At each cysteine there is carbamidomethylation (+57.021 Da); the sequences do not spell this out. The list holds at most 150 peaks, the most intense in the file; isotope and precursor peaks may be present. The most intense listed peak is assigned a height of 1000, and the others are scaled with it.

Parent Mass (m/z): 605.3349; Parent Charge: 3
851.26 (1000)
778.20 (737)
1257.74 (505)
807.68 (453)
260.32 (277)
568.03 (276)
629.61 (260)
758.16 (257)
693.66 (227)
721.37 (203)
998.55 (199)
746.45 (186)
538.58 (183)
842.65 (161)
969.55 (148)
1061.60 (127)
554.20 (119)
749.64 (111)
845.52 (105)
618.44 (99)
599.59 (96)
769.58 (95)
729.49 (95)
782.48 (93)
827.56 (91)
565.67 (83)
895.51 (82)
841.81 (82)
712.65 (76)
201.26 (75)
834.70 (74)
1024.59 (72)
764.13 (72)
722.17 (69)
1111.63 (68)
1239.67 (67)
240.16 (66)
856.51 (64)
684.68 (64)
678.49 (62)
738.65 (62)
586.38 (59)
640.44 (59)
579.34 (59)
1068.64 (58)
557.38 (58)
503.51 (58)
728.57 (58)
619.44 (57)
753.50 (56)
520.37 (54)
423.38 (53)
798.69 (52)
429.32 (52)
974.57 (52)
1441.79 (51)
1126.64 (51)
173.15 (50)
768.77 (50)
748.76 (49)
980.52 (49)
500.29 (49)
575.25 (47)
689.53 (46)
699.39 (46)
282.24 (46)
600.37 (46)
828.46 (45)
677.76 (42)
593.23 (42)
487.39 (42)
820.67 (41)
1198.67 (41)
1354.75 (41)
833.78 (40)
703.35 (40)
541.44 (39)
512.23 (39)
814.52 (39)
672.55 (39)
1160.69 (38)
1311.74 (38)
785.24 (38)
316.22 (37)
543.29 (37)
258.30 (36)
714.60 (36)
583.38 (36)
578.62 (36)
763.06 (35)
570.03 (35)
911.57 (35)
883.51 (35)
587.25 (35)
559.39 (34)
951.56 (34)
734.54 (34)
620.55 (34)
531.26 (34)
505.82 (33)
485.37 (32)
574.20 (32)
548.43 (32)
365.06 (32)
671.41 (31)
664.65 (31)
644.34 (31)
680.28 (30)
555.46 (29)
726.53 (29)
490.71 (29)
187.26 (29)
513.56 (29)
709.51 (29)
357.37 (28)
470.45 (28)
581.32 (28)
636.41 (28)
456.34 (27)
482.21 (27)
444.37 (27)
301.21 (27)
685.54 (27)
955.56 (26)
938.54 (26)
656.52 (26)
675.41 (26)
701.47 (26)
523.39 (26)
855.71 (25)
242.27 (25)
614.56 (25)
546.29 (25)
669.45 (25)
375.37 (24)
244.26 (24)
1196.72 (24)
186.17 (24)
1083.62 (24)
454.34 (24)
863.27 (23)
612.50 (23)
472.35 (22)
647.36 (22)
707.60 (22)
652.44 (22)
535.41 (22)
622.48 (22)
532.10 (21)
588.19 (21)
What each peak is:
260.32,y2 +IK
375.37,y3 +D
618.44,y5 +DK
746.45,y6 +Q
845.52,y7 +V
974.57,y8 +E
1061.60,y9 +S
1160.69,y10 +V
1257.74,y11 +P
629.61,y11^2
693.66,y12^2 +K
758.16,y13^2 +E
807.68,y14^2 +V
851.26,y15^2 +S
568.03,y15^3
201.26,b2 +IS
429.32,b4 +VE
557.38,b5 +K
753.50,b7 +PV
969.55,b9 +SE
1068.64,b10 +V
1196.72,b11 +Q
1311.74,b12 +D
778.20,b14^2 +KD
729.49,y6-NH3
827.56,y7-H2O
282.24,b3-H2O
636.41,b6-H2O
173.15,a2
599.59,p-H2O^3
Peptide: ISVEKPVSEVQDKDIK
Estimated probability: 99%
Modifications: none; Formula: C79H136N20O28; Intensity explained: 50%; Bonds covered: 14 of 15; Measured neutral mass: 1812.983 Da

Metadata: Sample conditions: run type: fraction series; organism: Candidatus Nanohaloarchaeum antarcticus with Halorubrum lacusprofundi (enrichment co-culture); material: cells (whole cell protein extract); extract: SDS-PAGE gel slice, in-gel trypsin digest; fraction: gel slice 52-95 kDa. Digestion of the proteins employed trypsin. Instrument: Orbitrap Fusion Lumos. Expect fragment mass errors of up to 0.5 m/z.